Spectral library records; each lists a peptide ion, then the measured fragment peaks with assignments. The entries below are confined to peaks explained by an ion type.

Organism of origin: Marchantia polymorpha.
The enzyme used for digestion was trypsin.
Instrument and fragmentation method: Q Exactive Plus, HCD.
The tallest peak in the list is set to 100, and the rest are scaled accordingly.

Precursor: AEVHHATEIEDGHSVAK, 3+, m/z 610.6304
102.0551[26%] <immonium E>
110.0713[100%] <immonium H>
129.1021[55%] <y1-H2O+>
130.0859[42%] <y1-NH3+>
147.1121[64%] <y1+>
173.0921[30%] <a2+>
201.0865[42%] <b2+>
218.1492[19%] <y2+>
357.1841[18%] <y7++>
404.2482[18%] <y4+>
437.2075[19%] <b4+>
438.2044[47%] <b8++>
494.7422[17%] <b9++>
604.6237[17%] <prec-H2O+++>
713.3496[40%] <y7+>
757.3436[18%] <b14++>
824.3868[19%] <y8-H2O+>
842.4027[62%] <y8+>
857.3898[25%] <b8-H2O+>
875.3947[51%] <b8+>
Posterior probability: 99%

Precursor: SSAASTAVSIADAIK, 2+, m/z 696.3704
129.1022[65%] <y1-H2O+>
130.0861[30%] <y1-NH3+>
147.1124[56%] <y1+>
157.0601[22%] <b2-H2O+>
159.0756[23%] <int SA>
171.1120[15%] <int AV>
175.0704[17%] <b2+>
201.1221[22%] <int SI>
228.0969[100%] <b3-H2O+>
246.1078[92%] <b3+>
299.1337[17%] <b4-H2O+>
317.1446[44%] <b4+>
331.2319[20%] <y3+>
517.2957[23%] <y5+>
717.4131[67%] <y7+>
816.4833[74%] <y8+>
887.5149[68%] <y9+>
988.5673[52%] <y10+>
1075.5941[82%] <y11+>
Posterior probability: 99%

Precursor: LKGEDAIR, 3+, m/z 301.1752
102.0552[9%] <immonium E>
141.1019[6%] <b3-H2O++>
158.0926[12%] <y1-NH3+>
159.0760[10%] <int GE-CO>
175.1188[100%] <y1+>
186.1232[10%] <int KG>
187.0708[9%] <int GE>
271.1758[9%] <y2-NH3+>
288.2029[72%] <y2+>
359.2392[45%] <y3+>
385.7107[8%] <y7-H2O++>
386.2034[17%] <y7-NH3++>
394.7169[24%] <y7++>
428.2483[6%] <b4+>
430.1918[12%] <int KGED>
474.2689[20%] <y4+>
543.2758[12%] <b5+>
642.3184[13%] <y6-H2O+>
660.3290[33%] <y6+>
Posterior probability: 99%

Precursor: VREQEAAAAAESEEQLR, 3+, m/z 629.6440
102.0552[24%] <immonium E>
120.0807[19%] <b2-NH3++>
143.0811[21%] <int AA>
173.0914[12%] <int EA-CO>
175.1185[44%] <y1+>
201.0864[18%] <int EA>
288.2028[16%] <y2+>
357.1815[17%] <b6++>
392.7012[31%] <b7++>
416.2566[13%] <y3+>
428.2176[43%] <b8++>
463.7354[21%] <b9++>
545.3031[29%] <y4+>
642.3163[14%] <b5+>
674.3428[27%] <y5+>
713.3552[24%] <b6+>
761.3766[100%] <y6+>
784.3893[56%] <b7+>
855.4324[62%] <b8+>
872.4035[19%] <y7-H2O+>
890.4158[59%] <y7+>
926.4674[44%] <b9+>
961.4541[58%] <y8+>
1032.4882[25%] <y9+>
Posterior probability: 99%

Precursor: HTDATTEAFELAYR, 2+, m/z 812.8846
102.0549[8%] <immonium E>
110.0714[77%] <immonium H>
120.0807[8%] <immonium F>
136.0753[12%] <immonium Y>
175.1185[21%] <y1+>
211.1181[8%] <a2+>
239.1134[40%] <b2+>
354.1398[9%] <b3+>
425.1747[6%] <b4+>
522.2996[6%] <y4+>
543.2298[9%] <b10-H2O++>
803.8779[100%] <prec-H2O++>
869.4500[14%] <y7+>
998.4907[11%] <y8+>
1099.5388[15%] <y9+>
1200.5948[14%] <y10+>
1253.6110[6%] <y11-H2O+>
1271.6224[15%] <y11+>
1386.6481[43%] <y12+>
1487.7094[26%] <y13+>
Posterior probability: 99%